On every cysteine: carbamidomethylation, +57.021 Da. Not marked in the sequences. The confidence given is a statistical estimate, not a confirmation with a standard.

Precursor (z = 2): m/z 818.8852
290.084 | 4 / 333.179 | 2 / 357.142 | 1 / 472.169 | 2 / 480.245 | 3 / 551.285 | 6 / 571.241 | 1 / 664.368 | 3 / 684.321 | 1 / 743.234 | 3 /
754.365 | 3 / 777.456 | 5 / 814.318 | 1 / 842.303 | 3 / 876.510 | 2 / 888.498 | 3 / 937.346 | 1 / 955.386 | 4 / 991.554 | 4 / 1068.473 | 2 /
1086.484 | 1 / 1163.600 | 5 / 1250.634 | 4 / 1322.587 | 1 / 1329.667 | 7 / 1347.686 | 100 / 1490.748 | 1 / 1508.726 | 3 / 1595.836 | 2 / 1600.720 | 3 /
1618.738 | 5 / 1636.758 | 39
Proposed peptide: ECPSGDDVLLAFGQ[Deamidated]K
Estimated probability: 0.95
Mods: deamidation on Q14 | Explained intensity: 90% | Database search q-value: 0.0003 | Protein: Mitochondrial Carrier (MC) Family (AM587_10004664, W2LUN1) | Organism: Phytophthora nicotianae | Residues whose order the peaks leave open: G5-D6, D7-V8, G13-K15
Annotated peaks: 333.179 = y3 | 480.245 = y4 | 551.285 = y5 | 664.368 = y6 | 777.456 = y7 | 991.554 = y9 | 1163.600 = y11 | 1250.634 = y12 | 1347.686 = y13 | 754.365 = y14 2+ | 290.084 = b2 | 1086.484 = b10 | 1329.667 = y13-H2O | 743.234 = b7-H2O | 842.303 = b8-H2O | 955.386 = b9-H2O | 1068.473 = b10-H2O | 1636.758 = prec | 357.142 = int. PSGD | 472.169 = int. PSGDD | 571.241 = int. PSGDDV

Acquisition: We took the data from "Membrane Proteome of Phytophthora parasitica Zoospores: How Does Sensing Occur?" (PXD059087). The sample material stems from Phytophthora nicotianae. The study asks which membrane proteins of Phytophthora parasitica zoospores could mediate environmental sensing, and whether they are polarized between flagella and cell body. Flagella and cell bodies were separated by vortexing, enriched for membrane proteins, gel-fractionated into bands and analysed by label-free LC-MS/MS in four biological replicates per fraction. The sample: material: zoospore flagella membrane fraction; time: zoospore stage; medium: V8 liquid medium, then 2% water agar for 7 days, zoospores released in water; extract: membrane-enriched (Mem-PER), SDS-PAGE gel band in-gel tryptic digest. The protease used was trypsin. Recorded on timsTOF Pro.